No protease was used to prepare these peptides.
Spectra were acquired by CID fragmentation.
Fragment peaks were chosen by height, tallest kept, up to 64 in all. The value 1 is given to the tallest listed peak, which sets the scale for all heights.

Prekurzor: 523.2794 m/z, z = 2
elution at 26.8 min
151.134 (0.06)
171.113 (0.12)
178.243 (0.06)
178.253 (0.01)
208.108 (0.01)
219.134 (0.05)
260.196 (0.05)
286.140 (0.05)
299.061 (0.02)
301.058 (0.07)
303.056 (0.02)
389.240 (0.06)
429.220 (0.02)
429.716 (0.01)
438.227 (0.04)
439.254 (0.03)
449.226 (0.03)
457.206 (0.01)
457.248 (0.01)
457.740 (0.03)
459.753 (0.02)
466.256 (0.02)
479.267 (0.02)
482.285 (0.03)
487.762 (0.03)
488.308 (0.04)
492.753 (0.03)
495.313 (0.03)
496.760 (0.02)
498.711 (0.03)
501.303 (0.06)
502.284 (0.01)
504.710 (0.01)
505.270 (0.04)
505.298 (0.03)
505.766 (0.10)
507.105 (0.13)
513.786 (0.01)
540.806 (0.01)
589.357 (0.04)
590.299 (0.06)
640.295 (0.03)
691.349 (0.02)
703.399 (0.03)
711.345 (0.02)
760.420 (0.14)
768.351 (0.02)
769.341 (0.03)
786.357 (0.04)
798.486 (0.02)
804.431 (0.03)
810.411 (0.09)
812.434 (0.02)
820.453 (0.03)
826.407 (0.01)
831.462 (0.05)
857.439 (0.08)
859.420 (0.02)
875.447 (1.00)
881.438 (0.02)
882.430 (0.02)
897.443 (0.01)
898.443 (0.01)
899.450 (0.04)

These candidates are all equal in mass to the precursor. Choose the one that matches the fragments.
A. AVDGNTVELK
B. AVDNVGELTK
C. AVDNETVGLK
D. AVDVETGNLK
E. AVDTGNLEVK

AVDGNTVELK, listed as A.

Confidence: 99%
Identified fragments:
b2	171.113
y2	260.196
b3	286.140
y3	389.240
y8-H2O²⁺	429.220
y8-NH3²⁺	429.716
y8²⁺	438.227
b5	457.206
y9²⁺	487.762
y4	488.308
y5	589.357
b7-NH3	640.295
y6	703.399
y7	760.420
b8-H2O	768.351
b8-NH3	769.341
b8	786.357
y8-H2O	857.439
y8	875.447
b9-H2O	881.438
b9	899.450